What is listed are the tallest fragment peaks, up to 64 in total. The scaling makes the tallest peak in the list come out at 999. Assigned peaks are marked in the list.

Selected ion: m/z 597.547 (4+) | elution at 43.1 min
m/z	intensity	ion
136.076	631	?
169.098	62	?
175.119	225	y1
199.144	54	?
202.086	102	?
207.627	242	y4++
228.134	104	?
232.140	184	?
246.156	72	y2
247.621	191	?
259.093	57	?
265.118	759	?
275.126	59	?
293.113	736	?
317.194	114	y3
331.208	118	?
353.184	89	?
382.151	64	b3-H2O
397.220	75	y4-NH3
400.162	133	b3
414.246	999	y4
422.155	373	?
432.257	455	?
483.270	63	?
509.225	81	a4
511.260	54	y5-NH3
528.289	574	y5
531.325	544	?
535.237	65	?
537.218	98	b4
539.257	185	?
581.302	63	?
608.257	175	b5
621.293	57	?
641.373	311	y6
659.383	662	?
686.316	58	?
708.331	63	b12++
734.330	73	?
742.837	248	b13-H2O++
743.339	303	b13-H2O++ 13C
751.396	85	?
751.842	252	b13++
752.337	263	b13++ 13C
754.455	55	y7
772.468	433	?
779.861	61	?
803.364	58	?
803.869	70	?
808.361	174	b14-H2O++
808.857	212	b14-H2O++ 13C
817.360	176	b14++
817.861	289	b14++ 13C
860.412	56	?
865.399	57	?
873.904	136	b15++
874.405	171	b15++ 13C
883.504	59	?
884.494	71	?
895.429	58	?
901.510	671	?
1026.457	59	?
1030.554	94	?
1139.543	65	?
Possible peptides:
- FDHHAPERPQEASMLLNPAAR (99%)
Modified residues: none
Formula: C103H159N33O31S
Monoisotopic mass: 2386.1600 Da
Cleavages seen: 12 of 20
Residues the ladder does not order: F1-H3, P6-A12

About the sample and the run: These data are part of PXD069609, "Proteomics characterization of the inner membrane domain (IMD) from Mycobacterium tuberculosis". In terms of species, the sample is from Mycobacterium tuberculosis TBR27. The sample: material: inner membrane domain fraction; medium: Middlebrook 7H9 with OADC. Cleaved with trypsin. Mass spectrometer: Q Exactive.